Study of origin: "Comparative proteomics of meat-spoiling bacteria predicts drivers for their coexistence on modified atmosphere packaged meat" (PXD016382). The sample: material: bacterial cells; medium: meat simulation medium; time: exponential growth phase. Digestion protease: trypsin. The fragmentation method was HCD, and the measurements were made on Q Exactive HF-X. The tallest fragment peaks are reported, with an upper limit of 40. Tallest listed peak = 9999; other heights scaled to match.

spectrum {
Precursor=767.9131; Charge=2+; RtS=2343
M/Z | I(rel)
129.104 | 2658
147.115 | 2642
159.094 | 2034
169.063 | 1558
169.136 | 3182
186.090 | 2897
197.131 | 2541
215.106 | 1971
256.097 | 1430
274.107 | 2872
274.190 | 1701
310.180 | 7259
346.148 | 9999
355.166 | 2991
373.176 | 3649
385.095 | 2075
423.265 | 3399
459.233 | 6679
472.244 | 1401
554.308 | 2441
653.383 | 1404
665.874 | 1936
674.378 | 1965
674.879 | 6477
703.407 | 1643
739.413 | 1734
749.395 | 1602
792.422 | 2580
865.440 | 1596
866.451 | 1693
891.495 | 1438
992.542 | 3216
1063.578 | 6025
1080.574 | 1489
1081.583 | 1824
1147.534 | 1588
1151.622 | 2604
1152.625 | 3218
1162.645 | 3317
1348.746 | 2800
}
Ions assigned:
- 147.115: y1 +K
- 792.422: y7
- 891.495: y8 +V
- 992.542: y9 +T
- 1063.578: y10 +A
- 1162.645: y11 +V
- 274.107: b3 +GDT
- 373.176: b4 +V
- 472.244: b5 +V
- 129.104: y1-H2O
- 256.097: b3-H2O
- 355.166: b4-H2O
Leading candidate: GDTVVATVSSVEDKK [99%]
Mods: none; Calculated mass: 1533.7886 Da; Precursor mass error: +15.0 ppm; Matched intensity: 30%; Bonds covered: 7 of 14; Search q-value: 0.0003; From protein: 30S ribosomal protein S1 (rpfA, A0A1D2LUN4); Position in protein: 16-30; Organism: Brochothrix thermosphacta; Precursor neutral mass: 1533.812 Da; Stretches of unproven order: G1-T3, S9-K14